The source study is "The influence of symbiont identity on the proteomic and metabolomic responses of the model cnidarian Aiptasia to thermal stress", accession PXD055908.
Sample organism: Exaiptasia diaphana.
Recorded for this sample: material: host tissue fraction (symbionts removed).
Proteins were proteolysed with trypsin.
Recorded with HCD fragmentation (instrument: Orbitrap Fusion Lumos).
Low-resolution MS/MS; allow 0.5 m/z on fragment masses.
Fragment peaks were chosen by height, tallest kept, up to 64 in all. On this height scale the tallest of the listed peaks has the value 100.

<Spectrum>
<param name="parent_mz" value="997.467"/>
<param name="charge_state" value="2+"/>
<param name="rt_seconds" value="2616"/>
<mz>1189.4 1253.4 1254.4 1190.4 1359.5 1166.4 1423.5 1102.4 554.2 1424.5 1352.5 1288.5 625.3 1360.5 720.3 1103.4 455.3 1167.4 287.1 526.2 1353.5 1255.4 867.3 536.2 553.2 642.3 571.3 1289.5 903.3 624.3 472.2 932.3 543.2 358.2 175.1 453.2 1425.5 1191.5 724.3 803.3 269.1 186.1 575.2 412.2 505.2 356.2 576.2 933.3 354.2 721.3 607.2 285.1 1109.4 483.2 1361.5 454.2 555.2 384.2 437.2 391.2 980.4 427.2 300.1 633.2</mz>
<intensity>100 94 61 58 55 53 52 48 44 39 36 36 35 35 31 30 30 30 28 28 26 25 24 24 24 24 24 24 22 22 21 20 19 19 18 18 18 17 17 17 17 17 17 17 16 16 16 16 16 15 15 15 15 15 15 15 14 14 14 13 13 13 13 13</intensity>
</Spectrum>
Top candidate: ATNAGGVAVSGLEM[Oxidation]SQNSER
Estimated confidence: confident, 99%
Formula: C78H132N26O33S; Theoretical neutral mass: 1992.9171 Da; Explained intensity: 47%; Taxon: Exaiptasia diaphana; Observed mass: 1992.919 Da; Stretches of unproven order: A1-N3, L12-M14, S18-R20
Ions assigned:
  391.2 y3
  505.2 y4
  633.2 y5
  720.3 y6
  1109.4 y9
  1166.4 y10
  1253.4 y11
  1352.5 y12
  1423.5 y13
  287.1 b3
  358.2 b4
  472.2 b6
  571.3 b7
  642.3 b8
  553.2 b7-H2O
  554.2 b7-NH3
  625.3 b8-NH3
  724.3 b9-NH3
  980.4 b12-H2O
  543.2 a7
  867.3 y7 or b11-H2O
  555.2 b7-NH3 iso1
  721.3 y6 iso1
  1167.4 y10 iso1
  1254.4 y11 iso1
  1353.5 y12 iso1
  1424.5 y13 iso1